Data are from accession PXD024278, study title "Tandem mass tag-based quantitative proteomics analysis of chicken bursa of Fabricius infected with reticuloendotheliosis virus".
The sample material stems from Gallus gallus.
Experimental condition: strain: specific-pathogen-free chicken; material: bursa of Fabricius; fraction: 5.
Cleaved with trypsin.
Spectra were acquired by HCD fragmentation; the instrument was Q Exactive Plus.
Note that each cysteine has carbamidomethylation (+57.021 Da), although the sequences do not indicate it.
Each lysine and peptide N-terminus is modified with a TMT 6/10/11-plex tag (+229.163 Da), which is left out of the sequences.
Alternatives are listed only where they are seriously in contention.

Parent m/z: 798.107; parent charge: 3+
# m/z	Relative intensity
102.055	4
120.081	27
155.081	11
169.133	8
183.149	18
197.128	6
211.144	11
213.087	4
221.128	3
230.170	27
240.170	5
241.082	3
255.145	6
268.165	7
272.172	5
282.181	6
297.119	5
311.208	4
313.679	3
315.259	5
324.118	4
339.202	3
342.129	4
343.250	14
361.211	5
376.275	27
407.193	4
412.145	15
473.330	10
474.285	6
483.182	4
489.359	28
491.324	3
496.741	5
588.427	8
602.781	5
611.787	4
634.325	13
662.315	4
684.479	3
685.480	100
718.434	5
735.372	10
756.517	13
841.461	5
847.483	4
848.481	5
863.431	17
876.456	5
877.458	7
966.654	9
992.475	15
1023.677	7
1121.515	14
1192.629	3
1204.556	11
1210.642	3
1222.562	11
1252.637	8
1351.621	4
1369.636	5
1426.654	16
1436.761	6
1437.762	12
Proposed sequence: MLCTQEETFGPLAPVIK
Match confidence: 0.99
Could also be: none found
Calculated monoisotopic mass: 2391.2948 Da
Cleavages seen: 14 of 16
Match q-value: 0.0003
From protein: Succinate-semialdehyde dehydrogenase (ALDH5A1, A0A1D5PFY7)
Residues: 445-461
Precursor neutral mass: 2391.299 Da
Residues whose order the peaks leave open: L2-C3, P11-L12
Ions assigned:
102.055: Imm-E
120.081: Imm-F
155.081: internal GP
169.133: internal PV-CO
183.149: internal PL-CO
197.128: internal PV
211.144: internal PL
230.170: tag ion
268.165: internal GPL
282.181: internal PLA
339.202: internal GPLA
361.211: b1
376.275: y1
489.359: y2
588.427: y3
634.325: b3
685.480: y4
735.372: b4
756.517: y5
863.431: b5
966.654: y7
992.475: b6
1023.677: y8
1121.515: b7
1204.556: b8-H2O
1222.562: b8
1351.621: b9-H2O
1369.636: b9
1426.654: b10